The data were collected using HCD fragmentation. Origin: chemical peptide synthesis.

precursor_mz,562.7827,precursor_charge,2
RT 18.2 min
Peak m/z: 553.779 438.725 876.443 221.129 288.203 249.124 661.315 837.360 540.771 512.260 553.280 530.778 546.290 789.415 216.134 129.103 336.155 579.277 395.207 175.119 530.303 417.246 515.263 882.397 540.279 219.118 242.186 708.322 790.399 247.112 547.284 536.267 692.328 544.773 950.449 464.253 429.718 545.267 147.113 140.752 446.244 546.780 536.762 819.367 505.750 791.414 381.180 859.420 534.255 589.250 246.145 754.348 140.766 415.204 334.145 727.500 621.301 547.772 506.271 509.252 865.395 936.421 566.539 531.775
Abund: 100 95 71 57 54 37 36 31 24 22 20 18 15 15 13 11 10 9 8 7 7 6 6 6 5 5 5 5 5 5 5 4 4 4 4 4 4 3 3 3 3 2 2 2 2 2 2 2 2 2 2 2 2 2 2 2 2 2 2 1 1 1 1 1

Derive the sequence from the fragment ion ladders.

The precursor ion at m/z 562.7827 carries charge 2+, so its neutral mass is 1123.551 Da.

y series, read from the C-terminus, beginning at water plus a proton (19.018):
y1 175.119: +156.101 = R
y2 288.203: +113.084 = L/I
y3 417.246: +129.043 = E
y4 546.290: +129.044 = E
y5 661.315: +115.025 = D
y6 789.415: +128.100 = K
y7 876.443: +87.028 = S
Delta mass, final y ion to intact peptide (MH+): 248.12 = a gap, perhaps F + T

Here is the b series, read from the N-terminus and starting from a proton (1.007):
b2 249.124: +248.117 = a gap, perhaps F + T
b3 336.155: +87.031 = S
b4 464.253: +128.098 = K
b5 579.277: +115.024 = D
b6 708.322: +129.045 = E
b7 837.360: +129.038 = E
b8 950.449: +113.089 = L/I
From the last b ion to the whole peptide (MH+ - H2O): 156.10 = R

These steps get as far as (248.117 Da)SKDEELR, leaving the gaps open. L is written for L/I.

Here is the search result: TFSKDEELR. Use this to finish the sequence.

Gap 248.117 -> TF (248.116)
The whole peptide comes to 1123.551 Da, against 1123.551 measured.

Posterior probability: 99%
Peaks accounted for:
175.119,y1
216.134,internal SK
221.129,a2
249.124,b2
288.203,y2
336.155,b3
395.207,y6^2+
417.246,y3
429.718,y7-H2O^2+
438.725,y7^2+
446.244,b4-H2O
464.253,b4
512.260,y8^2+
546.290,y4
553.779,prec-H2O^2+
579.277,b5
661.315,y5
708.322,b6
789.415,y6
837.360,b7
859.420,y7-NH3
876.443,y7
950.449,b8